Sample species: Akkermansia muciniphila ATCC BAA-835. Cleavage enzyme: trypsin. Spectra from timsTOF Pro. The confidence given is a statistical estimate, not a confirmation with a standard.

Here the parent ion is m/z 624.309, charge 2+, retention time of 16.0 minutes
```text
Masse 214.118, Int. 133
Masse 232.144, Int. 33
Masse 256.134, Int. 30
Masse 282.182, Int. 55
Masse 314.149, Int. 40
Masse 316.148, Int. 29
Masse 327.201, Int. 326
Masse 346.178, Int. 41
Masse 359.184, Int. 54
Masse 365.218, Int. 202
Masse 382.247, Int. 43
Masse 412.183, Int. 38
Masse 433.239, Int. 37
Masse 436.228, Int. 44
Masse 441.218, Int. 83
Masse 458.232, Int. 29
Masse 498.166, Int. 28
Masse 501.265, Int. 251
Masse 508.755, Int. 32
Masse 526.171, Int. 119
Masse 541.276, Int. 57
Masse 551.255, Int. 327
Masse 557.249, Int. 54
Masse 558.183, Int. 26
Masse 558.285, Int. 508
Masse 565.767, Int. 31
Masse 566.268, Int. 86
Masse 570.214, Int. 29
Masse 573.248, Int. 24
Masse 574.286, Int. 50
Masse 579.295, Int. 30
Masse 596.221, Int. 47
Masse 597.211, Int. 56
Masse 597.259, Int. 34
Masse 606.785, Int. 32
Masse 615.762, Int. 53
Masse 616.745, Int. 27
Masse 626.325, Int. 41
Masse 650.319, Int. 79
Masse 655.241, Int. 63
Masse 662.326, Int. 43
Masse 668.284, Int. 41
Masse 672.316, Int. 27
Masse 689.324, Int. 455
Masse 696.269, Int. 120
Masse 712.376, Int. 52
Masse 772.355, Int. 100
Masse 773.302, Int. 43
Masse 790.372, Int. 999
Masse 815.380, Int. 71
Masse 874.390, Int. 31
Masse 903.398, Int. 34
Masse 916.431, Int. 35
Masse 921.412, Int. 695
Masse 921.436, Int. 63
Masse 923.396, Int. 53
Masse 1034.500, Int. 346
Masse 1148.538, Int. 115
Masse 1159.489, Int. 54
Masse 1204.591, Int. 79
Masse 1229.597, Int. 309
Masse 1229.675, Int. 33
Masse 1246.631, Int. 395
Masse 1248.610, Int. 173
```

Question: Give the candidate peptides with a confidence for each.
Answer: VNLMTMGPEGAK, probability 99%

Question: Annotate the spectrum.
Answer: 214.118 [b2+], 327.201 [b3+], 346.178 [int(LMT)], 441.218 [b4-NH3+], 501.265 [y5+], 541.276 [b5-H2O+], 558.285 [y6+], 565.767 [y11-H2O++], 672.316 [b6-H2O+], 689.324 [y7+], 772.355 [y8-H2O+], 790.372 [y8+], 903.398 [y9-H2O+], 921.412 [y9+], 1034.500 [y10+], 1148.538 [y11+]

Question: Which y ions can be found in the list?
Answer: y5, y6, y7, y8, y9, y10 and y11.

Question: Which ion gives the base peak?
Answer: m/z: 790.372 | Ion: y8+ | Description: the last 8 residues (TMGPEGAK), charge 1+

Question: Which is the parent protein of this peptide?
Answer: Prepilin-type N-terminal cleavage/methylation domain-containing protein (Amuc_1525, B2ULF9), residues 112 to 123.